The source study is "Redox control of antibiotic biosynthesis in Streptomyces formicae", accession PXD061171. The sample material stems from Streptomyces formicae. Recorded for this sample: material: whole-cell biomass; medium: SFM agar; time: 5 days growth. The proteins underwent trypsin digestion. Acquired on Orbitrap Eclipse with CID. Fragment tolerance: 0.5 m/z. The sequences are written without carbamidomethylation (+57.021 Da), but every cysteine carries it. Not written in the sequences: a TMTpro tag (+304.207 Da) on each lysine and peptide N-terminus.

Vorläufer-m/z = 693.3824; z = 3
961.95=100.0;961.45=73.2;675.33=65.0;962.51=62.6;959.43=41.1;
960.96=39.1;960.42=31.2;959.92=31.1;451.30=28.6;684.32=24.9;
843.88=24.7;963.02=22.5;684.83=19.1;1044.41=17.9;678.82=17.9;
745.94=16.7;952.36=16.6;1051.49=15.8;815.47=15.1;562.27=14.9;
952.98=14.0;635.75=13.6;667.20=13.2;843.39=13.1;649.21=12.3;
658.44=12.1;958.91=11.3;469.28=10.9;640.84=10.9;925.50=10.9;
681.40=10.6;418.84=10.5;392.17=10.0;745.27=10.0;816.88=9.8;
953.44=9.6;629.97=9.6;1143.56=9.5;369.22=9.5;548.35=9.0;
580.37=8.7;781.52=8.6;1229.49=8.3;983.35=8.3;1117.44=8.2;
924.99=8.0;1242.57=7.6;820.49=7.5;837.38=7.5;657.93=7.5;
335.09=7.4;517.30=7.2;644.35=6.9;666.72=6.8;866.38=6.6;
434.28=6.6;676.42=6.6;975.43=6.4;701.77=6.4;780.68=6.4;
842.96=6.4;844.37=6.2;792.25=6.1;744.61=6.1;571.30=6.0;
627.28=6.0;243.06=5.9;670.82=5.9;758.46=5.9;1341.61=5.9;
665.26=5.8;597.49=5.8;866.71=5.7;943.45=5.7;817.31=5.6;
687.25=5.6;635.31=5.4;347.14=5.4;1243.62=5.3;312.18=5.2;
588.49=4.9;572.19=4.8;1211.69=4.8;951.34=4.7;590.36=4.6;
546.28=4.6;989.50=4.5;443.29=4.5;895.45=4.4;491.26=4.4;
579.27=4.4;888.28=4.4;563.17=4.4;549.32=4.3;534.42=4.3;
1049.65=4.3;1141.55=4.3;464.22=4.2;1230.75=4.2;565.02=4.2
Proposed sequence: KVTGTYGSLNCNR
Estimated confidence: very likely, 90%
Calculated mass: 2077.1236 Da | Mass error: +0.9 ppm | From protein: Secreted protein (KY5_7565, A0A291QM91) | Position in protein: 161-173 | Organism: Streptomyces formicae | Precursor neutral mass: 2077.125 Da | Residues whose order the peaks leave open: G4-T5, G7-L9
Annotation:
y7 820.49
y8 983.35
y10 1141.55
y10++ 571.30
y11 1242.57
y12 1341.61
b1++ 369.22
b2++ 418.84
b3++ 469.28
b5++ 548.35
b6++ 629.97
b9++ 758.46
b10++ 815.47
b11++ 895.45
b12++ 952.36
y10-H2O++ 562.27
b7++ or y5-H2O 658.44
y11 iso1 1243.62